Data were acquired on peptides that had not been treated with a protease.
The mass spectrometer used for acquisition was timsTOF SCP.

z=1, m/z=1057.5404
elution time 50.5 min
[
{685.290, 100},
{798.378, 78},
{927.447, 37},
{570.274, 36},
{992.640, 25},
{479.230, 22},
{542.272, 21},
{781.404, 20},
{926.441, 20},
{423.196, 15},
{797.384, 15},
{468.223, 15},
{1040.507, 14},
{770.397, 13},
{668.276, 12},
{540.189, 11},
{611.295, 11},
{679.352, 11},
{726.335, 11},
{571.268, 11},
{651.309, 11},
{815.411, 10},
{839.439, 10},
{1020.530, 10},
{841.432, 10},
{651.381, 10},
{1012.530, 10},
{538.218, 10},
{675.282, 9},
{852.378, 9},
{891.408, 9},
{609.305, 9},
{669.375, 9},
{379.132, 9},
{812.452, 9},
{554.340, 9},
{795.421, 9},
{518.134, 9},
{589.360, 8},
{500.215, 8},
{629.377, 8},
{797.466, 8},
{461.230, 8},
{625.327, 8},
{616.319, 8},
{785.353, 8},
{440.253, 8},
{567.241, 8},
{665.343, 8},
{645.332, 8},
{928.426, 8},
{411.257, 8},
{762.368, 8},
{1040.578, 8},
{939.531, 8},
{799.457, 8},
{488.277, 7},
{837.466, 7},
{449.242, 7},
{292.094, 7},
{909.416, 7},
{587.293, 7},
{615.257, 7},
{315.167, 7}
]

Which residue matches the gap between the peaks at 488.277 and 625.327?
Subtraction gives 137.050, which matches the residue mass of histidine (H) (137.059).

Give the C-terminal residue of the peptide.
L/I (leucine or isoleucine).

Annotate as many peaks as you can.
mz,ion
423.20,LDGH internal
488.28,y4
542.27,a5
570.27,b5
571.27,b5 13C
625.33,y5
665.34,y6-NH3
685.29,b6
770.40,a7
797.38,y7
798.38,b7
909.42,b8-NH3
926.44,b8
1040.51,parent-NH3

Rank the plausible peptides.
FLDGHDLQL (0.99)